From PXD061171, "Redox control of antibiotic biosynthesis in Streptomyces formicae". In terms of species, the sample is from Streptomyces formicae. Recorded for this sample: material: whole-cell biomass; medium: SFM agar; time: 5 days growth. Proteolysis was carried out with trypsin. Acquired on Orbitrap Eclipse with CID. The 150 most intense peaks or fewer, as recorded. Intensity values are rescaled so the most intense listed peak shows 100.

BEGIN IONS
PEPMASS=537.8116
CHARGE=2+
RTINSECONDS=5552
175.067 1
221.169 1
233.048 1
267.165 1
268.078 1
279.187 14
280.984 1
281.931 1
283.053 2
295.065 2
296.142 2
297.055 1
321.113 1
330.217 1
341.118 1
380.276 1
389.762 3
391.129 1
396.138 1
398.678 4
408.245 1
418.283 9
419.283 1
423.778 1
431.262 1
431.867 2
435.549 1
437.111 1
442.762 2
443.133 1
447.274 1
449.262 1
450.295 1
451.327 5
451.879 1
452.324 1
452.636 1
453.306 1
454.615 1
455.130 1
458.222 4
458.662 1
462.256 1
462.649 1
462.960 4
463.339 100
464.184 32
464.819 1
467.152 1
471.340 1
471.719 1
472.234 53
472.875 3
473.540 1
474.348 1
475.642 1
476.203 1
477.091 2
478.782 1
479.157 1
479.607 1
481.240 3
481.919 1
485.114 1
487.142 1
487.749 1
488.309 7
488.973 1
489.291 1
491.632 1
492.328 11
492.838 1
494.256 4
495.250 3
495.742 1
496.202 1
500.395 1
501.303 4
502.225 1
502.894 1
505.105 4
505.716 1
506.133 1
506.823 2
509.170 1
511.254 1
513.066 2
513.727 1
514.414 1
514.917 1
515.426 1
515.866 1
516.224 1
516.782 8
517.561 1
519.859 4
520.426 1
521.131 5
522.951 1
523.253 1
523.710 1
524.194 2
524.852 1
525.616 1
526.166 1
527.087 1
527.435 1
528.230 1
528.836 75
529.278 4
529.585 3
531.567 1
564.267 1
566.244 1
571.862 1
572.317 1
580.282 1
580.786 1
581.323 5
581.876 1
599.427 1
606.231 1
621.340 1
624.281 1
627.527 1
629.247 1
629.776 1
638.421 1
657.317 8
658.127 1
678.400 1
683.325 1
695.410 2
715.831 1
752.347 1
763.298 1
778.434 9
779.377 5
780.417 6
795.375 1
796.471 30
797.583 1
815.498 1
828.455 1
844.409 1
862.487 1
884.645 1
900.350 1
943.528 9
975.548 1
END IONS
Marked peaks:
- 418.283: b1
- 419.283: b1 M+1
- 494.256: y5
- 529.278: precursor-17^2
- 657.317: y6
- 695.410: b4
- 778.434: b5-18
- 796.471: b5
- 943.528: b6
Peptide: [TMTpro]-IYGGTFL - high
Modifications: a TMTpro tag on the N-terminus | Chemical formula: C46[13C]7H80N8[15N]2O13 | Theoretical neutral mass: 1073.6082 Da | Organism: Streptomyces formicae | Measured neutral mass: 1073.609 Da | Peptide ends: one end was not made by the enzyme | Residues the ladder does not order: none